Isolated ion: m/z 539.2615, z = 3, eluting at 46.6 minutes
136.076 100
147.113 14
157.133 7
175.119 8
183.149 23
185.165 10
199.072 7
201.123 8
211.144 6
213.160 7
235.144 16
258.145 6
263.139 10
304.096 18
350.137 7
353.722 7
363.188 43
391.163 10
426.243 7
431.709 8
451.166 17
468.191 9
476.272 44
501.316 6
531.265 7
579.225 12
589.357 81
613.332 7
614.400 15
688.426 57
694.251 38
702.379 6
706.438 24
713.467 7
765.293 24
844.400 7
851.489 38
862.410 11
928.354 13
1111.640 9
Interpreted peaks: 147.113 y1 | 363.188 y3 | 476.272 y4 | 589.357 y5 | 688.426 y6 | 851.489 y7 | 426.243 y7^2 | 304.096 b2 | 451.166 b3 | 579.225 b4 | 694.251 b5 | 765.293 b6 | 928.354 b7 | 258.145 y2-H2O | 185.165 VL-CO internal | 201.123 LS internal | 213.160 VL internal | 235.144 YV-CO internal | 263.139 YV internal | 350.137 DAY internal | 391.163 FQD internal | 136.076 imm Y
Match: C(+57.02)E(+14.02)FQDAYVLLSEK, probability 90%
Modifications: carbamidomethylation on C1 and methylation on E2
Calculated mass: 1614.7600 Da
Precursor error: +1.7 ppm
Explained intensity: 77%
Cleavages seen: 10 of 12
Protein match: 60 kDa heat shock protein, mitochondrial (HSPD1, P10809)
Location: 237-249
Taxon: Homo sapiens
Neutral mass: 1614.763 Da

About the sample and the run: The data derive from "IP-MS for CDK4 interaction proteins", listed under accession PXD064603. The sample material stems from Homo sapiens. Peptides were generated by digestion with trypsin. Spectra were recorded on Orbitrap Fusion Lumos using HCD fragmentation.